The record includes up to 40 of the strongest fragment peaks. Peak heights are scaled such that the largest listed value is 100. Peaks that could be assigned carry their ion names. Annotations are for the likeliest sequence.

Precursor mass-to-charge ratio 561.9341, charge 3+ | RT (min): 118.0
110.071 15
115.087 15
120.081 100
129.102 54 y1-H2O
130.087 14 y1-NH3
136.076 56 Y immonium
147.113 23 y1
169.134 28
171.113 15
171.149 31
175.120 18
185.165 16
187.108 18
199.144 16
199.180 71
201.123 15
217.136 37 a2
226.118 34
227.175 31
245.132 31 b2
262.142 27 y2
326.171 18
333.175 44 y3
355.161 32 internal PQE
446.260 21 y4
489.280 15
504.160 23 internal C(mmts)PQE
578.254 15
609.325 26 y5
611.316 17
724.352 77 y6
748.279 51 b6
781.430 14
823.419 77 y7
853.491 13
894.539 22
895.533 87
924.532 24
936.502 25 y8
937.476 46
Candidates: {"LMC(mmts)PQEIVDYIADK": "99%"}
Error: +5.2 ppm
Matched intensity: 47%
Bond coverage: 9 of 13
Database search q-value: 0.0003
Protein match: Acyl carrier protein (Ndufab1, A6I8V9)
Protein positions: 138-151
Measured neutral mass: 1682.780 Da

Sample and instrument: The sample was taken from Rattus norvegicus. Experimental condition: strain: BXH6 recombinant inbred; material: liver; genotype: wild type. Proteolysis was carried out with trypsin. The mass spectrometer used was Orbitrap Exploris 480, with HCD as the fragmentation method.